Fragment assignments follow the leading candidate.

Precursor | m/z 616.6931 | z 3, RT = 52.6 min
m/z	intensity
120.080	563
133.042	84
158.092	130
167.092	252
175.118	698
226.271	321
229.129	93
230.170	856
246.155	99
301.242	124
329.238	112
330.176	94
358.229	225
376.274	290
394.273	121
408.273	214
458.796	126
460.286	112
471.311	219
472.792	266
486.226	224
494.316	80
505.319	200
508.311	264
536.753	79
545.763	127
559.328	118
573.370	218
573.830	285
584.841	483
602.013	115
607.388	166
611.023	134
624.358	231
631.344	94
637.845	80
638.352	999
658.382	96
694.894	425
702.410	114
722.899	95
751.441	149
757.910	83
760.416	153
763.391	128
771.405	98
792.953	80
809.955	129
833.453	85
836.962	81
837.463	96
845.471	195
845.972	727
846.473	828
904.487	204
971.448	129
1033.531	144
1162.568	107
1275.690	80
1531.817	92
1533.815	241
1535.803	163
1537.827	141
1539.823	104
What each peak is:
175.118 → y1 +R
246.155 → y2 +A
460.286 → y4 +LT
573.370 → y5 +I
702.410 → y6 +E
833.453 → y7 +M
904.487 → y8 +A
1033.531 → y9 +E
1162.568 → y10 +E
760.416 → y11²⁺ +K(tmt)
329.238 → b1 +(tmt)-V
408.273 → b3²⁺ +K(tmt)E
472.792 → b4²⁺ +E
508.311 → b5²⁺ +A
573.830 → b6²⁺ +M
1275.690 → b7 +E
638.352 → b7²⁺
694.894 → b8²⁺ +I
751.441 → b9²⁺ +L
158.092 → y1-NH3
229.129 → y2-NH3
330.176 → y3-NH3
792.953 → b10-H2O²⁺
301.242 → a1
230.170 → whole tag
Call: (tmt)-VK(tmt)EEAMEILTAR
ID confidence: high, 99%
Next best: none close
PTMs: a TMT 6/10/11-plex tag on the N-terminus and a TMT 6/10/11-plex tag on K2
Elemental formula: C75[13C]8H144N18[15N]2O24S
Calculated monoisotopic mass: 1847.0592 Da
Precursor mass error: -0.9 ppm
Share of listed intensity explained: 44%
Bonds covered: 11 of 11
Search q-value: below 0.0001
Source protein: SPATS2-like protein (SPATS2L, Q9NUQ6)
Location: 278-289
Observed mass: 1847.057 Da
Stretches of unproven order: none

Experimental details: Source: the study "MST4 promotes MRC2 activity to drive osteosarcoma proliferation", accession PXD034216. Sample from Homo sapiens. Digestion was done with trypsin. Peptides were fragmented with HCD and the spectra were recorded on Orbitrap Fusion.